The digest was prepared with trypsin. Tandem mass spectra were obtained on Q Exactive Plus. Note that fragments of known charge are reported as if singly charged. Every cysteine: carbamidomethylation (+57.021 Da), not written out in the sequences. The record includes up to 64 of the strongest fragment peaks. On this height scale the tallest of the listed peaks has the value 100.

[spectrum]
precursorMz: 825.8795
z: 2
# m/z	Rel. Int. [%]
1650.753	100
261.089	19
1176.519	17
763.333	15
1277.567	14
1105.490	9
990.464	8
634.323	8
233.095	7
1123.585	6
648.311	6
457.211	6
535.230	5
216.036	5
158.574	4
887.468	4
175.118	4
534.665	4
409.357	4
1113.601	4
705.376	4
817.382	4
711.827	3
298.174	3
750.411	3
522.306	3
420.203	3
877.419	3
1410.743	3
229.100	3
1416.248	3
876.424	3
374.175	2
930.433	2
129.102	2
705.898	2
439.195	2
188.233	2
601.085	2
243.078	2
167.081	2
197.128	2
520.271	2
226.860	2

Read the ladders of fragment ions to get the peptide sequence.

The 2+ precursor ion, m/z 825.8795, has neutral mass 1649.744 Da.

y series, read from the C-terminus, beginning at water plus a proton (19.018):
y1 175.118: +156.100 = R
y3 420.203: +245.085 = perhaps M + N (order unknown)
y4 535.230: +115.027 = D
y5 648.311: +113.081 = L/I
y6 763.333: +115.022 = D
y7 876.424: +113.091 = L/I
y8 990.464: +114.040 = N
y9 1105.490: +115.026 = D
y10 1176.519: +71.029 = A
y11 1277.567: +101.048 = T
The last y ion falls 373.18 short of MH+, which corresponds to a gap of unknown composition

b series read N-terminus first; origin at a proton (1.007):
b2 261.089: +260.082 = perhaps E + M (order unknown)
b3 374.175: +113.086 = L/I

Combined: [260.082 Da]LTADNLDLD[245.085 Da]R. These steps give only the mass of each gap. L stands for leucine or isoleucine, which have the same mass.

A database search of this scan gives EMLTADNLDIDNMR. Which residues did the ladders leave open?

Gap 260.082 -> EM (260.083)
Gap 245.085 -> NM (245.083)
Its calculated mass is 1649.739 Da, and the precursor gives 1649.744.

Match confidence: 99%
Fragment ions: [(175.118, "y1"), (233.095, "a2"), (243.078, "b2-H2O"), (261.089, "b2"), (374.175, "b3"), (420.203, "y3"), (457.211, "b4-H2O"), (535.230, "y4"), (648.311, "y5"), (763.333, "y6"), (876.424, "y7"), (990.464, "y8"), (1105.490, "y9"), (1176.519, "y10"), (1277.567, "y11")]